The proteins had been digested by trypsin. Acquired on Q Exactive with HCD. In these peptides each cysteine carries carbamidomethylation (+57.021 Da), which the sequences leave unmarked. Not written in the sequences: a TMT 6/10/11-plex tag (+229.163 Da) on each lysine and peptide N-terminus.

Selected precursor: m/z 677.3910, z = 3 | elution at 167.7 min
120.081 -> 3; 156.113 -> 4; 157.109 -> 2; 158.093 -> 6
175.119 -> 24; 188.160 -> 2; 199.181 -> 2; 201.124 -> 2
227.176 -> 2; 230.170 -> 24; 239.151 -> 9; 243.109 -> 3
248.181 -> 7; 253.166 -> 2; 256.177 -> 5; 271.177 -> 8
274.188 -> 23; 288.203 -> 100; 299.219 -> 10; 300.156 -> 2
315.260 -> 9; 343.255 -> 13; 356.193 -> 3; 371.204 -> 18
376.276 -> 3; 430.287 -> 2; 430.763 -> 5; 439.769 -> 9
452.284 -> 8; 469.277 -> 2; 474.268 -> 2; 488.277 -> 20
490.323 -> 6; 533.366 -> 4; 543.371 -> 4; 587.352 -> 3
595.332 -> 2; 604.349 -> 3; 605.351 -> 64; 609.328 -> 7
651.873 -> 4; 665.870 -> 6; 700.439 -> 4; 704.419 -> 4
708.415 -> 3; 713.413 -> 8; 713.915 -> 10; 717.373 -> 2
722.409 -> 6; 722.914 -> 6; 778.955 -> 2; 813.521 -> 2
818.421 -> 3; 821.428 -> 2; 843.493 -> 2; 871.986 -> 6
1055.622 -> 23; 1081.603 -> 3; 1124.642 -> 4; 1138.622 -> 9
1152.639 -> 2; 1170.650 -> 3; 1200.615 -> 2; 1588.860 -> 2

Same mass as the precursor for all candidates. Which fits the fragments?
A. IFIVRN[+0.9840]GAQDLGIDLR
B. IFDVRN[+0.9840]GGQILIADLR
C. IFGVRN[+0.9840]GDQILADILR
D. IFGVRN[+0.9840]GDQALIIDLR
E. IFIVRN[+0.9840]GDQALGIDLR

The answer is B. For the b and y ions, the match counts are 5 for A, 20 for B, 11 for C, 7 for D and 5 for E.

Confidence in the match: 0.99
Fragment assignments: 288.203 is y2; 605.351 is b3; 175.119 is y1; 230.170 is cleaved tag; 1055.622 is y10; 488.277 is b6++; 371.204 is int. DVR; 343.255 is b1; 713.915 is y13++ isotope; 315.260 is a1; 713.413 is y13++; 271.177 is y2-NH3; 609.328 is b9++; 722.914 is b11++ isotope; 158.093 is y1-NH3; 665.870 is b10++; 871.986 is b14++; 490.323 is b2; 722.409 is b11++; 256.177 is int. VR; 430.763 is b5++; 700.439 is y6; 704.419 is b4; 1170.650 is y11; 356.193 is int. GGQI; 243.109 is int. GGQ; 587.352 is y5; 120.081 is immonium F; 843.493 is b5-NH3; 1152.639 is y11-H2O; 474.268 is y4; 813.521 is y7; 199.181 is int. IL-CO; 300.156 is int. IAD; 227.176 is int. IL; 157.109 is y1-H2O; 778.955 is b12++; 1200.615 is b9-NH3